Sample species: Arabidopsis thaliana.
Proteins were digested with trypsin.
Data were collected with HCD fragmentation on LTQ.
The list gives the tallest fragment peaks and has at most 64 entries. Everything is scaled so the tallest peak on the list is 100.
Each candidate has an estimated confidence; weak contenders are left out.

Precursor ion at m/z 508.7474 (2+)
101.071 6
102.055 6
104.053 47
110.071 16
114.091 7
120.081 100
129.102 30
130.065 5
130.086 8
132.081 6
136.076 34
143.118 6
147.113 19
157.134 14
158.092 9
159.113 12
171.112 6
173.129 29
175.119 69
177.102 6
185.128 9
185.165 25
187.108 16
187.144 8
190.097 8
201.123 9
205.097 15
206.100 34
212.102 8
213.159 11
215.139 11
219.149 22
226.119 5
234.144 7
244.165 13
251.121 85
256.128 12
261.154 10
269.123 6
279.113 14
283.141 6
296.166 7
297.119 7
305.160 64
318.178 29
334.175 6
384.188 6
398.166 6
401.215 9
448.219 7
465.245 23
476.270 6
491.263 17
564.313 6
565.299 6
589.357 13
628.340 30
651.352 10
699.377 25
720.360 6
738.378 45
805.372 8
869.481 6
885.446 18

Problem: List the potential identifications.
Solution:
  MFSSVFGNK (prob. 0.99)

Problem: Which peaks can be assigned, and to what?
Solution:
120.081	F immonium
251.121	a2
104.053	M immonium
738.378	y7
129.102	y1-H2O
318.178	y3
465.245	y4
147.113	y1
885.446	y8
279.113	b2
651.352	y6
261.154	y2
130.086	y1-NH3
448.219	y4-NH3
564.313	y5
720.360	y7-H2O
334.175	internal-SVF